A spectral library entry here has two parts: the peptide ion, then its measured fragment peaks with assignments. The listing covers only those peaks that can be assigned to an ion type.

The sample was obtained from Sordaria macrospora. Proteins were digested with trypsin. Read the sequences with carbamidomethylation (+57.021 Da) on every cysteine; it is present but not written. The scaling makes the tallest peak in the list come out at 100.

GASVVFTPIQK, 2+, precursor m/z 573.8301
86.097 9 imm. L/I
101.071 11 a2
120.081 4 imm. F
129.066 12 b2
130.086 5 y1-NH3
147.113 8 y1
159.113 26 internal-SV-CO
171.149 5 internal-VV-CO
183.149 6 internal-PI-CO
187.108 16 internal-SV
198.087 28 b3-H2O
199.144 6 internal-VV
211.144 7 internal-PI
216.098 33 b3
258.144 18 y2-NH3
275.171 20 y2
287.170 12 a4
297.155 56 b4-H2O
315.166 21 b4
339.202 26 internal-PIQ
396.223 8 b5-H2O
485.308 100 y4
568.343 6 y5-H2O
586.356 41 y5
715.416 13 y6-H2O
733.422 82 y6
832.494 90 y7
931.559 11 y8
Est. probability: 99%